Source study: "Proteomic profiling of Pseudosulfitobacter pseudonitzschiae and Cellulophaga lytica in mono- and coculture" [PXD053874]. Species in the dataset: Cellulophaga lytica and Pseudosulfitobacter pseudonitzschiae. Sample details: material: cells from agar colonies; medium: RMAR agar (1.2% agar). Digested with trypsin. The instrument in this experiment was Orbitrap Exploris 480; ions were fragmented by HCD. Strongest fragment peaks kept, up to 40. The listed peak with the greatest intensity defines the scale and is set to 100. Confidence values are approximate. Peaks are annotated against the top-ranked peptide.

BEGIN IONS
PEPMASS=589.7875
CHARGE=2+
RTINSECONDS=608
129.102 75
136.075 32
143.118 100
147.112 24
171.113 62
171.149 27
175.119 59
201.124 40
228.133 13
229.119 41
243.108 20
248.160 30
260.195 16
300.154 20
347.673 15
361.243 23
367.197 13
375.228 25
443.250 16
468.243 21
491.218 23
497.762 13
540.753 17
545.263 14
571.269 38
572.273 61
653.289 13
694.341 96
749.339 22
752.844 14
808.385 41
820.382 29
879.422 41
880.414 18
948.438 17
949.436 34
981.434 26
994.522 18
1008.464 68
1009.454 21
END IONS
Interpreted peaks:
147.112 y1+
367.197 y3+
468.243 y4+
694.341 y6+
347.673 y6++
808.385 y7+
879.422 y8+
1008.464 y9+
171.113 b2+
300.154 b3+
129.102 y1-H2O+
545.263 y10-H2O++
143.118 a2+
201.124 VE-CO internal
229.119 VE internal
136.075 immonium Y
ID: AVEANPETYGK
Conf.: firm, 99%
Modifications: none
Bond coverage: 7 of 10
Protein: Peptidase M28 (Celly_3141, F0RE03)
Position in protein: 30-40
Taxon: Cellulophaga lytica
Order not shown by the fragments: A1-V2, P6-E7, Y9-G10